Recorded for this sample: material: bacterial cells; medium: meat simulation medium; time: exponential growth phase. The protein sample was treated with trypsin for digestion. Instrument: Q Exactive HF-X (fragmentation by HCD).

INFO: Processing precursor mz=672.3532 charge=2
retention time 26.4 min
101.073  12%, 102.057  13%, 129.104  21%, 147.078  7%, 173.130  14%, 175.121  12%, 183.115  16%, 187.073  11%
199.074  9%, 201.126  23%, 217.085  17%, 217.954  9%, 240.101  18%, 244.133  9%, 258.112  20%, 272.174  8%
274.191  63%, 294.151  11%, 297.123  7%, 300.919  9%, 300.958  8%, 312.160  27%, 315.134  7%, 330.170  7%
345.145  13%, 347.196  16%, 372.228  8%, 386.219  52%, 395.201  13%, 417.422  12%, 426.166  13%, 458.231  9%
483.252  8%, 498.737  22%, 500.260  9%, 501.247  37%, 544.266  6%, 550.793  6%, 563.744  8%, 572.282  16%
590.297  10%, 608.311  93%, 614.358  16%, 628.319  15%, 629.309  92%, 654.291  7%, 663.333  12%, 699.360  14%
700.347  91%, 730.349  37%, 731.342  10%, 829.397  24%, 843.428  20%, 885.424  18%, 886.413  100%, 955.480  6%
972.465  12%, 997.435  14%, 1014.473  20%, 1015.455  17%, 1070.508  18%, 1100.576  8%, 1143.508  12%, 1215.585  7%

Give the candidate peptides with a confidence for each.
KDKELPEDDVR
Assignment confidence: almost certain

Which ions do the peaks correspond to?
102.057  immonium E
175.121  y1
244.133  b2
274.191  y2
347.196  b6-H2O^2+
372.228  b3
483.252  b4-H2O
550.793  y9^2+
608.311  y10^2+
614.358  b5
663.333  precursor-H2O^2+
730.349  y6
843.428  y7
955.480  b8
972.465  y8
1070.508  b9
1100.576  y9
1215.585  y10

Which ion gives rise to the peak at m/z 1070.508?
m/z 1070.508 corresponds to b9, i.e. the first 9 residues (KDKELPEDD), charge 1+.

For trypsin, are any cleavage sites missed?
Missed after K1 and K3; count 2.

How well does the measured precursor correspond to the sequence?
Error in ppm: +14.1 (calculated m/z 672.3437).